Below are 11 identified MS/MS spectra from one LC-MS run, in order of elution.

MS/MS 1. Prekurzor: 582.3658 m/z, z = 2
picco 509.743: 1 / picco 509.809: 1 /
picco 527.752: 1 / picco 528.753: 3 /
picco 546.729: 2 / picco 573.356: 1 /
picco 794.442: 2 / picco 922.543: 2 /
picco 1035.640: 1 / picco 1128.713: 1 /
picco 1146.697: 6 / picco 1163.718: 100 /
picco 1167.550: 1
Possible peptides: {"KLKEYLKNK": 0.90}
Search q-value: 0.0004
Source protein: Vacuolar protein sorting-associated protein 4B (VPS4B, O75351)
Organism: Homo sapiens
Observed mass: 1162.717 Da
Fragment ions:
picco 509.743: 1 n/a / picco 509.809: 1 y8-NH3 2+ /
picco 527.752: 1 n/a / picco 528.753: 3 n/a /
picco 546.729: 2 n/a / picco 573.356: 1 parent-H2O 2+ /
picco 794.442: 2 y6 / picco 922.543: 2 y7 /
picco 1035.640: 1 y8 / picco 1128.713: 1 n/a /
picco 1146.697: 6 n/a / picco 1163.718: 100 parent /
picco 1167.550: 1 n/a

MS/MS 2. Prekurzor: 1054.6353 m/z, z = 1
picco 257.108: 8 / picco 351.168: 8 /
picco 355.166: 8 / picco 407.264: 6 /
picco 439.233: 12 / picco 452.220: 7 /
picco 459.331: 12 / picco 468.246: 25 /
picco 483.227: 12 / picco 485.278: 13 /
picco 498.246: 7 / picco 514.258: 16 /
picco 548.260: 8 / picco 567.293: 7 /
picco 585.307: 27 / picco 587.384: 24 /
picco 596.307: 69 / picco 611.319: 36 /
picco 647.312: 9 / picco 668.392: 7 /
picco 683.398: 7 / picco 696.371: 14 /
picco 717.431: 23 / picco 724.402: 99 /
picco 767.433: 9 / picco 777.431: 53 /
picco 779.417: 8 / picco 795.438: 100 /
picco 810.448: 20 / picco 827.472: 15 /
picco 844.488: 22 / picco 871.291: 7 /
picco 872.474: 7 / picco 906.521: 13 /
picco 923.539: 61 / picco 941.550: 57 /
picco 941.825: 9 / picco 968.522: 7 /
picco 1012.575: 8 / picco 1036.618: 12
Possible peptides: {"LPQEQKAKI": 0.99}
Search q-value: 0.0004
Source protein: Catenin alpha-1 (CTNNA1, P35221)
Organism: Homo sapiens
Observed mass: 1053.628 Da
Fragment ions:
picco 257.108: 8 n/a / picco 351.168: 8 n/a /
picco 355.166: 8 PQE internal / picco 407.264: 6 n/a /
picco 439.233: 12 n/a / picco 452.220: 7 n/a /
picco 459.331: 12 y4 / picco 468.246: 25 b4 /
picco 483.227: 12 PQEQ internal / picco 485.278: 13 n/a /
picco 498.246: 7 n/a / picco 514.258: 16 QEQK internal /
picco 548.260: 8 n/a / picco 567.293: 7 n/a /
picco 585.307: 27 n/a / picco 587.384: 24 y5 /
picco 596.307: 69 b5 / picco 611.319: 36 PQEQK internal /
picco 647.312: 9 n/a / picco 668.392: 7 n/a /
picco 683.398: 7 n/a / picco 696.371: 14 n/a /
picco 717.431: 23 n/a / picco 724.402: 99 b6 /
picco 767.433: 9 n/a / picco 777.431: 53 b7-H2O /
picco 779.417: 8 n/a / picco 795.438: 100 b7 /
picco 810.448: 20 n/a / picco 827.472: 15 y7-NH3 /
picco 844.488: 22 y7 / picco 871.291: 7 n/a /
picco 872.474: 7 n/a / picco 906.521: 13 b8-NH3 /
picco 923.539: 61 b8 / picco 941.550: 57 y8 /
picco 941.825: 9 n/a / picco 968.522: 7 n/a /
picco 1012.575: 8 n/a / picco 1036.618: 12 parent-H2O

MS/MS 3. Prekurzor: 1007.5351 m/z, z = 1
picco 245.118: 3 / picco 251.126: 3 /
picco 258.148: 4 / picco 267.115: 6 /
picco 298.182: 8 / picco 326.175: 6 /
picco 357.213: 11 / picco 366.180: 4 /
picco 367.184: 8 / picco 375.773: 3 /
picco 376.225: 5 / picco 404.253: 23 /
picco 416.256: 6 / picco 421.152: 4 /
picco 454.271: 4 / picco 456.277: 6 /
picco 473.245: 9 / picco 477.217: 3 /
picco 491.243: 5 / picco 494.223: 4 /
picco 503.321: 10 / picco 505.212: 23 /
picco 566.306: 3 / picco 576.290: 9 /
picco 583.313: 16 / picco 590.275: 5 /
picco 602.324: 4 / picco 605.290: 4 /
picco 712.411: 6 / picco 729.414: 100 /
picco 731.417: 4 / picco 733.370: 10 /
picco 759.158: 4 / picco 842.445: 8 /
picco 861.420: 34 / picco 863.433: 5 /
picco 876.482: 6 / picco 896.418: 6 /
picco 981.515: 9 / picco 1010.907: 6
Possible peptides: {"MFPEVKEK": 0.99}
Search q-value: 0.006
Source protein: Glutamate decarboxylase 2 (GAD2, Q05329)
Organism: Homo sapiens
Observed mass: 1006.528 Da
Fragment ions:
picco 245.118: 3 n/a / picco 251.126: 3 a2 /
picco 258.148: 4 y2-H2O / picco 267.115: 6 n/a /
picco 298.182: 8 n/a / picco 326.175: 6 PEV internal /
picco 357.213: 11 EVK internal / picco 366.180: 4 n/a /
picco 367.184: 8 n/a / picco 375.773: 3 n/a /
picco 376.225: 5 n/a / picco 404.253: 23 y3 /
picco 416.256: 6 n/a / picco 421.152: 4 n/a /
picco 454.271: 4 PEVK internal / picco 456.277: 6 n/a /
picco 473.245: 9 FPEV internal / picco 477.217: 3 a4 /
picco 491.243: 5 n/a / picco 494.223: 4 n/a /
picco 503.321: 10 y4 / picco 505.212: 23 b4 /
picco 566.306: 3 n/a / picco 576.290: 9 n/a /
picco 583.313: 16 PEVKE internal / picco 590.275: 5 n/a /
picco 602.324: 4 n/a / picco 605.290: 4 n/a /
picco 712.411: 6 n/a / picco 729.414: 100 y6 /
picco 731.417: 4 n/a / picco 733.370: 10 n/a /
picco 759.158: 4 n/a / picco 842.445: 8 n/a /
picco 861.420: 34 b7 / picco 863.433: 5 n/a /
picco 876.482: 6 y7 / picco 896.418: 6 n/a /
picco 981.515: 9 n/a / picco 1010.907: 6 n/a

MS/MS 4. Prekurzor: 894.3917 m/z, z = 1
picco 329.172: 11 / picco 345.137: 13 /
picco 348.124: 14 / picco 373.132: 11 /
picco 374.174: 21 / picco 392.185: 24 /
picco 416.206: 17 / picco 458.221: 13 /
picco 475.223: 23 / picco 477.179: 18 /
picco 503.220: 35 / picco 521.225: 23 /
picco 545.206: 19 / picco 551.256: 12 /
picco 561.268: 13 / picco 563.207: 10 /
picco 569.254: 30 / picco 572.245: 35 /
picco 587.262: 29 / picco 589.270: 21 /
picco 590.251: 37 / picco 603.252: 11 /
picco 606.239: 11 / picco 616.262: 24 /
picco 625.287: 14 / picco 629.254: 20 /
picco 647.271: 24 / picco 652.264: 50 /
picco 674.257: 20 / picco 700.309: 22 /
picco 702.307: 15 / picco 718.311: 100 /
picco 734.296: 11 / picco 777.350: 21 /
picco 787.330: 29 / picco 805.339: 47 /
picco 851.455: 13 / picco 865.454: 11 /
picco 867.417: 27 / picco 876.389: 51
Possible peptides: {"LEMESGASA": 0.99}
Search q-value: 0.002
Source protein: Alanine--tRNA ligase, cytoplasmic (AARS1, P49588)
Organism: Homo sapiens
Observed mass: 893.384 Da
Fragment ions:
picco 329.172: 11 n/a / picco 345.137: 13 ESGA internal /
picco 348.124: 14 MES internal / picco 373.132: 11 n/a /
picco 374.174: 21 b3 / picco 392.185: 24 y5 /
picco 416.206: 17 n/a / picco 458.221: 13 n/a /
picco 475.223: 23 a4 / picco 477.179: 18 n/a /
picco 503.220: 35 b4 / picco 521.225: 23 y6 /
picco 545.206: 19 n/a / picco 551.256: 12 n/a /
picco 561.268: 13 n/a / picco 563.207: 10 n/a /
picco 569.254: 30 n/a / picco 572.245: 35 b5-H2O /
picco 587.262: 29 n/a / picco 589.270: 21 n/a /
picco 590.251: 37 b5 / picco 603.252: 11 n/a /
picco 606.239: 11 n/a / picco 616.262: 24 n/a /
picco 625.287: 14 n/a / picco 629.254: 20 b6-H2O /
picco 647.271: 24 b6 / picco 652.264: 50 y7 /
picco 674.257: 20 n/a / picco 700.309: 22 b7-H2O /
picco 702.307: 15 n/a / picco 718.311: 100 b7 /
picco 734.296: 11 n/a / picco 777.350: 21 a8 /
picco 787.330: 29 b8-H2O / picco 805.339: 47 b8 /
picco 851.455: 13 n/a / picco 865.454: 11 n/a /
picco 867.417: 27 n/a / picco 876.389: 51 parent-H2O

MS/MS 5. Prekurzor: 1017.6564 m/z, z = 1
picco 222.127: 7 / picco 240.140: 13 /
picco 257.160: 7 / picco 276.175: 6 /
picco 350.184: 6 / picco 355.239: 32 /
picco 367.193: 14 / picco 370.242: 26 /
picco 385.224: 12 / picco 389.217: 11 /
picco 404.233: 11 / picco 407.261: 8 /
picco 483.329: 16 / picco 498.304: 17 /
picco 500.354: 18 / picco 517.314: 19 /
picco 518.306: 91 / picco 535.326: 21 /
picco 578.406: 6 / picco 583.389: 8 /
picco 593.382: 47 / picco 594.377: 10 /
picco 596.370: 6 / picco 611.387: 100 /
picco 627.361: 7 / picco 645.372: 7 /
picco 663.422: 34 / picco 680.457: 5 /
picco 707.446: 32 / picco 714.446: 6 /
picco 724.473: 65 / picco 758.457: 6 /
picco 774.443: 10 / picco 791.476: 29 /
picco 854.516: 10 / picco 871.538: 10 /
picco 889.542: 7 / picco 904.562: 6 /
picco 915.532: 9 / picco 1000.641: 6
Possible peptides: {"LIQKQIFK": 0.99}
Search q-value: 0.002
Source protein: Importin-7 (IPO7, O95373)
Organism: Homo sapiens
Observed mass: 1016.649 Da
Fragment ions:
picco 222.127: 7 n/a / picco 240.140: 13 n/a /
picco 257.160: 7 QK internal / picco 276.175: 6 y2-H2O /
picco 350.184: 6 n/a / picco 355.239: 32 b3 /
picco 367.193: 14 n/a / picco 370.242: 26 IQK internal /
picco 385.224: 12 QKQ internal / picco 389.217: 11 QIF internal /
picco 404.233: 11 n/a / picco 407.261: 8 y3 /
picco 483.329: 16 b4 / picco 498.304: 17 IQKQ internal /
picco 500.354: 18 n/a / picco 517.314: 19 y4-H2O /
picco 518.306: 91 y4-NH3 / picco 535.326: 21 y4 /
picco 578.406: 6 n/a / picco 583.389: 8 a5 /
picco 593.382: 47 b5-H2O / picco 594.377: 10 b5-H2O M+1 /
picco 596.370: 6 n/a / picco 611.387: 100 b5 /
picco 627.361: 7 n/a / picco 645.372: 7 n/a /
picco 663.422: 34 y5 / picco 680.457: 5 n/a /
picco 707.446: 32 b6-NH3 / picco 714.446: 6 n/a /
picco 724.473: 65 b6 / picco 758.457: 6 n/a /
picco 774.443: 10 y6-NH3 / picco 791.476: 29 y6 /
picco 854.516: 10 b7-NH3 / picco 871.538: 10 b7 /
picco 889.542: 7 n/a / picco 904.562: 6 y7 /
picco 915.532: 9 n/a / picco 1000.641: 6 n/a

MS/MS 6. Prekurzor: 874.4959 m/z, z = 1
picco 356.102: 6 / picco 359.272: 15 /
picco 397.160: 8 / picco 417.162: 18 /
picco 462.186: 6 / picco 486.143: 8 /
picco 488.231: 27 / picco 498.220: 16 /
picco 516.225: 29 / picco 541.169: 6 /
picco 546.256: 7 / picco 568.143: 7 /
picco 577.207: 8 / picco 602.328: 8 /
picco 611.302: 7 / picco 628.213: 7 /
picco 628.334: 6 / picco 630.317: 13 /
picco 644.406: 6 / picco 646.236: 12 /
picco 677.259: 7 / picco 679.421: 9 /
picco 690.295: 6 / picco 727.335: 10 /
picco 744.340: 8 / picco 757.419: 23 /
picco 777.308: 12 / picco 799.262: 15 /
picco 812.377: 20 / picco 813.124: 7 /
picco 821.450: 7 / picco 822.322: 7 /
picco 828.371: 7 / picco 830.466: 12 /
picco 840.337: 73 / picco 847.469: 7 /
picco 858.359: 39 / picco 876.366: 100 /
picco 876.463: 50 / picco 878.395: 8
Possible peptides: {"TEEGVIKV": 0.95}
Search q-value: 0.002
Source protein: GTP-binding protein 4 (GTPBP4, Q9BZE4)
Organism: Homo sapiens
Observed mass: 873.489 Da
Fragment ions:
picco 356.102: 6 n/a / picco 359.272: 15 y3 /
picco 397.160: 8 n/a / picco 417.162: 18 b4 /
picco 462.186: 6 n/a / picco 486.143: 8 n/a /
picco 488.231: 27 n/a / picco 498.220: 16 b5-H2O /
picco 516.225: 29 b5 / picco 541.169: 6 n/a /
picco 546.256: 7 n/a / picco 568.143: 7 n/a /
picco 577.207: 8 n/a / picco 602.328: 8 n/a /
picco 611.302: 7 b6-H2O / picco 628.213: 7 n/a /
picco 628.334: 6 n/a / picco 630.317: 13 n/a /
picco 644.406: 6 y6 / picco 646.236: 12 n/a /
picco 677.259: 7 n/a / picco 679.421: 9 n/a /
picco 690.295: 6 n/a / picco 727.335: 10 n/a /
picco 744.340: 8 n/a / picco 757.419: 23 b7 /
picco 777.308: 12 n/a / picco 799.262: 15 n/a /
picco 812.377: 20 n/a / picco 813.124: 7 n/a /
picco 821.450: 7 n/a / picco 822.322: 7 n/a /
picco 828.371: 7 n/a / picco 830.466: 12 n/a /
picco 840.337: 73 n/a / picco 847.469: 7 n/a /
picco 858.359: 39 n/a / picco 876.366: 100 n/a /
picco 876.463: 50 n/a / picco 878.395: 8 n/a

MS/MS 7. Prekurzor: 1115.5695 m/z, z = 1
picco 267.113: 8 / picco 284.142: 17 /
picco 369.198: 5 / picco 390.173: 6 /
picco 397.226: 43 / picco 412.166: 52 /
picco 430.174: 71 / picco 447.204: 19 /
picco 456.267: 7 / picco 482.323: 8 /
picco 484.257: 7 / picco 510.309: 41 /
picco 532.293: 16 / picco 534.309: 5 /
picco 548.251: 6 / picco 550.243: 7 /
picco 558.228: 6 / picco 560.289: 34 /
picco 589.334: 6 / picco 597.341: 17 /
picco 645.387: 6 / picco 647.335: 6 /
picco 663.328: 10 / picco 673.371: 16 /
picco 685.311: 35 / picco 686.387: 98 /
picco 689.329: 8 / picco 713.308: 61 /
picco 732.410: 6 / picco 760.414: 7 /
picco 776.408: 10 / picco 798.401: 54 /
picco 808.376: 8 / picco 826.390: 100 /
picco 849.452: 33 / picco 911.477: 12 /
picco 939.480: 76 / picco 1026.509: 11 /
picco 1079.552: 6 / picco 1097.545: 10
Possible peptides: {"HEYPWILSA": 0.99}
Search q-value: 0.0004
Source protein: Coatomer subunit alpha (COPA, P53621)
Organism: Homo sapiens
Observed mass: 1114.562 Da
Fragment ions:
picco 267.113: 8 b2 / picco 284.142: 17 PW internal /
picco 369.198: 5 n/a / picco 390.173: 6 EYP internal /
picco 397.226: 43 PWI internal / picco 412.166: 52 n/a /
picco 430.174: 71 b3 / picco 447.204: 19 YPW internal /
picco 456.267: 7 n/a / picco 482.323: 8 n/a /
picco 484.257: 7 n/a / picco 510.309: 41 PWIL internal /
picco 532.293: 16 n/a / picco 534.309: 5 n/a /
picco 548.251: 6 n/a / picco 550.243: 7 n/a /
picco 558.228: 6 n/a / picco 560.289: 34 YPWI internal /
picco 589.334: 6 y5 / picco 597.341: 17 PWILS internal /
picco 645.387: 6 n/a / picco 647.335: 6 n/a /
picco 663.328: 10 n/a / picco 673.371: 16 n/a /
picco 685.311: 35 a5 / picco 686.387: 98 y6 /
picco 689.329: 8 n/a / picco 713.308: 61 b5 /
picco 732.410: 6 n/a / picco 760.414: 7 n/a /
picco 776.408: 10 n/a / picco 798.401: 54 a6 /
picco 808.376: 8 b6-H2O / picco 826.390: 100 b6 /
picco 849.452: 33 y7 / picco 911.477: 12 a7 /
picco 939.480: 76 b7 / picco 1026.509: 11 b8 /
picco 1079.552: 6 n/a / picco 1097.545: 10 parent-H2O

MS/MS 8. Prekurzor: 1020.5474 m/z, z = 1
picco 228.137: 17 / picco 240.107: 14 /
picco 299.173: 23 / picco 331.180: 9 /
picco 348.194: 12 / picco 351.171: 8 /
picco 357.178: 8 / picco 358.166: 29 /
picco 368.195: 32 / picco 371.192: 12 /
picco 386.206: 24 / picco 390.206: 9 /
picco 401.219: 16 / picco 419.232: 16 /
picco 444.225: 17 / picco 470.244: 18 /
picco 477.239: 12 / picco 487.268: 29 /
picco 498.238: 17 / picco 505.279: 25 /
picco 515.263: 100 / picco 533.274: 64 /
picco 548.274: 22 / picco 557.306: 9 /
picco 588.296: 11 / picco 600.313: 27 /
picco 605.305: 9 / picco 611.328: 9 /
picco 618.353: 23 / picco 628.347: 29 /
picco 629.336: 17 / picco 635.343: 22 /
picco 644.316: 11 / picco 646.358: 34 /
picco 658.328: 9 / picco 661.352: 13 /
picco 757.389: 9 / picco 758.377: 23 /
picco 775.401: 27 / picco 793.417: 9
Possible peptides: {"NLASFIEQV": 0.99}
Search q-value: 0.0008
Source protein: Pterin-4-alpha-carbinolamine dehydratase (PCBD1, P61457)
Organism: Homo sapiens
Observed mass: 1019.540 Da
Fragment ions:
picco 228.137: 17 b2 / picco 240.107: 14 n/a /
picco 299.173: 23 b3 / picco 331.180: 9 n/a /
picco 348.194: 12 SFI internal / picco 351.171: 8 n/a /
picco 357.178: 8 y3-H2O / picco 358.166: 29 n/a /
picco 368.195: 32 b4-H2O / picco 371.192: 12 IEQ internal /
picco 386.206: 24 b4 / picco 390.206: 9 FIE internal /
picco 401.219: 16 n/a / picco 419.232: 16 LASF internal /
picco 444.225: 17 n/a / picco 470.244: 18 n/a /
picco 477.239: 12 SFIE internal / picco 487.268: 29 n/a /
picco 498.238: 17 n/a / picco 505.279: 25 a5 /
picco 515.263: 100 b5-H2O / picco 533.274: 64 b5 /
picco 548.274: 22 n/a / picco 557.306: 9 n/a /
picco 588.296: 11 n/a / picco 600.313: 27 n/a /
picco 605.305: 9 n/a / picco 611.328: 9 n/a /
picco 618.353: 23 n/a / picco 628.347: 29 b6-H2O /
picco 629.336: 17 b6-NH3 / picco 635.343: 22 y5 /
picco 644.316: 11 n/a / picco 646.358: 34 b6 /
picco 658.328: 9 n/a / picco 661.352: 13 n/a /
picco 757.389: 9 b7-H2O / picco 758.377: 23 b7-NH3 /
picco 775.401: 27 b7 / picco 793.417: 9 y7

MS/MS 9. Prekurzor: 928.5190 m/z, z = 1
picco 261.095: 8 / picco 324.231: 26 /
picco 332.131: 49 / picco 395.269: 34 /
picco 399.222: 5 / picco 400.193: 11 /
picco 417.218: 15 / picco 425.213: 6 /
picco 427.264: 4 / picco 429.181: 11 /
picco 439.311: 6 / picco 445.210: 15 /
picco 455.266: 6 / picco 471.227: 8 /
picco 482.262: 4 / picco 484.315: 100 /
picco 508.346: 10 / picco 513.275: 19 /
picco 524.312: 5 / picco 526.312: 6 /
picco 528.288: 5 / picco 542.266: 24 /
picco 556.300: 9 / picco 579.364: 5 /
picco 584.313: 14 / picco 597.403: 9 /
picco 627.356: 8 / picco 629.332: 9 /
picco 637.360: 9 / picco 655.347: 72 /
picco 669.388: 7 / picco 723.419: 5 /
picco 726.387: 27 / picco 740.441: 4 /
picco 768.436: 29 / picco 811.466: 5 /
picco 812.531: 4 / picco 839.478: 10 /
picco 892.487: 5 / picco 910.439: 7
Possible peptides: {"MEALPLLAA": 0.99}
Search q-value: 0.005
Source protein: Peroxiredoxin-4 (PRDX4, Q13162)
Organism: Homo sapiens
Observed mass: 927.512 Da
Fragment ions:
picco 261.095: 8 b2 / picco 324.231: 26 LPL internal /
picco 332.131: 49 b3 / picco 395.269: 34 ALPL internal /
picco 399.222: 5 n/a / picco 400.193: 11 n/a /
picco 417.218: 15 a4 / picco 425.213: 6 n/a /
picco 427.264: 4 n/a / picco 429.181: 11 n/a /
picco 439.311: 6 n/a / picco 445.210: 15 b4 /
picco 455.266: 6 n/a / picco 471.227: 8 n/a /
picco 482.262: 4 n/a / picco 484.315: 100 y5 /
picco 508.346: 10 n/a / picco 513.275: 19 n/a /
picco 524.312: 5 n/a / picco 526.312: 6 n/a /
picco 528.288: 5 n/a / picco 542.266: 24 b5 /
picco 556.300: 9 n/a / picco 579.364: 5 n/a /
picco 584.313: 14 n/a / picco 597.403: 9 y6 /
picco 627.356: 8 a6 / picco 629.332: 9 n/a /
picco 637.360: 9 b6-H2O / picco 655.347: 72 b6 /
picco 669.388: 7 n/a / picco 723.419: 5 n/a /
picco 726.387: 27 n/a / picco 740.441: 4 a7 /
picco 768.436: 29 b7 / picco 811.466: 5 n/a /
picco 812.531: 4 n/a / picco 839.478: 10 b8 /
picco 892.487: 5 n/a / picco 910.439: 7 n/a

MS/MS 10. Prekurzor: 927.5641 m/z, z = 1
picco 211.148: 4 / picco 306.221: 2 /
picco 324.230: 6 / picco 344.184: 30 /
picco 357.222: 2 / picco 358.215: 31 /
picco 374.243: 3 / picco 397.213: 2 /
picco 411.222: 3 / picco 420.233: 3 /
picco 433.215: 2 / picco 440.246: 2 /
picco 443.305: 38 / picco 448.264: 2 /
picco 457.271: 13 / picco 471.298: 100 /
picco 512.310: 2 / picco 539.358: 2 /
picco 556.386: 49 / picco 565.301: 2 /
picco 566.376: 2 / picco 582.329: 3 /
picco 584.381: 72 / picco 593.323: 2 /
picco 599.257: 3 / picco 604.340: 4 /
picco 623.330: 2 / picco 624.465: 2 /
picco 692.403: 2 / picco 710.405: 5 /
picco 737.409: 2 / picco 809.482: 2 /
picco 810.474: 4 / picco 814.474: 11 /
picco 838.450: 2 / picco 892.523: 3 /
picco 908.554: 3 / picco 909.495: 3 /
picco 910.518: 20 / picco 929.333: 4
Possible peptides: {"IPIFLPEV": 0.99}
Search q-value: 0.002
Source protein: NADH dehydrogenase [ubiquinone] 1 alpha subcomplex subunit 10, mitochondrial (NDUFA10, O95299)
Organism: Homo sapiens
Observed mass: 926.557 Da
Fragment ions:
picco 211.148: 4 b2 / picco 306.221: 2 n/a /
picco 324.230: 6 b3 / picco 344.184: 30 y3 /
picco 357.222: 2 n/a / picco 358.215: 31 PIF internal /
picco 374.243: 3 IFL internal / picco 397.213: 2 n/a /
picco 411.222: 3 n/a / picco 420.233: 3 n/a /
picco 433.215: 2 n/a / picco 440.246: 2 n/a /
picco 443.305: 38 a4 / picco 448.264: 2 n/a /
picco 457.271: 13 y4 / picco 471.298: 100 b4 /
picco 512.310: 2 n/a / picco 539.358: 2 n/a /
picco 556.386: 49 a5 / picco 565.301: 2 n/a /
picco 566.376: 2 b5-H2O / picco 582.329: 3 n/a /
picco 584.381: 72 b5 / picco 593.323: 2 n/a /
picco 599.257: 3 n/a / picco 604.340: 4 y5 /
picco 623.330: 2 n/a / picco 624.465: 2 n/a /
picco 692.403: 2 n/a / picco 710.405: 5 n/a /
picco 737.409: 2 n/a / picco 809.482: 2 n/a /
picco 810.474: 4 b7 / picco 814.474: 11 y7 /
picco 838.450: 2 n/a / picco 892.523: 3 n/a /
picco 908.554: 3 n/a / picco 909.495: 3 n/a /
picco 910.518: 20 parent-NH3 / picco 929.333: 4 n/a

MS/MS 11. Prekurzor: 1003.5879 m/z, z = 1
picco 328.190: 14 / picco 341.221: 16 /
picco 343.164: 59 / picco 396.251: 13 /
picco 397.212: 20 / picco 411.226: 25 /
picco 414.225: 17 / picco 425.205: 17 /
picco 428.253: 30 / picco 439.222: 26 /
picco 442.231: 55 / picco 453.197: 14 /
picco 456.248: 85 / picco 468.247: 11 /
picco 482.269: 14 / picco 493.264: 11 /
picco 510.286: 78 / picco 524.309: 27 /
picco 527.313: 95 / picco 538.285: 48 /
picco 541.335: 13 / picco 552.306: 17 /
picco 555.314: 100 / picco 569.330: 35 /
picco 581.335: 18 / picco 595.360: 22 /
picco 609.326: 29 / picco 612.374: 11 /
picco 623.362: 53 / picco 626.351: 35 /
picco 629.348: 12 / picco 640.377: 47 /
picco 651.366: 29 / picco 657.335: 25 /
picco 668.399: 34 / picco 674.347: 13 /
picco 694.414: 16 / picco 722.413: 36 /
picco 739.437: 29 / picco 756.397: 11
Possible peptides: {"VLDNLLAFV": 0.99}
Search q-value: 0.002
Source protein: V-type proton ATPase subunit G 1 (ATP6V1G1, O75348)
Organism: Homo sapiens
Observed mass: 1002.581 Da
Fragment ions:
picco 328.190: 14 b3 / picco 341.221: 16 NLL internal /
picco 343.164: 59 LDN internal / picco 396.251: 13 n/a /
picco 397.212: 20 n/a / picco 411.226: 25 n/a /
picco 414.225: 17 n/a / picco 425.205: 17 b4-NH3 /
picco 428.253: 30 n/a / picco 439.222: 26 n/a /
picco 442.231: 55 b4 / picco 453.197: 14 n/a /
picco 456.248: 85 LDNL internal / picco 468.247: 11 n/a /
picco 482.269: 14 n/a / picco 493.264: 11 n/a /
picco 510.286: 78 n/a / picco 524.309: 27 n/a /
picco 527.313: 95 a5 / picco 538.285: 48 b5-NH3 /
picco 541.335: 13 n/a / picco 552.306: 17 n/a /
picco 555.314: 100 b5 / picco 569.330: 35 n/a /
picco 581.335: 18 n/a / picco 595.360: 22 n/a /
picco 609.326: 29 n/a / picco 612.374: 11 n/a /
picco 623.362: 53 n/a / picco 626.351: 35 n/a /
picco 629.348: 12 n/a / picco 640.377: 47 n/a /
picco 651.366: 29 n/a / picco 657.335: 25 n/a /
picco 668.399: 34 b6 / picco 674.347: 13 n/a /
picco 694.414: 16 n/a / picco 722.413: 36 b7-NH3 /
picco 739.437: 29 b7 / picco 756.397: 11 n/a

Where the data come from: The biological material was derived from Homo sapiens. Conditions of this sample: material: pancreatic islets; clinical group: non-diabetic donor; treatment: none (untreated); extract: HLA class I-bound peptides (W6/32 immunoprecipitation). Sample preparation did not include digestion with a protease. Acquired on timsTOF SCP.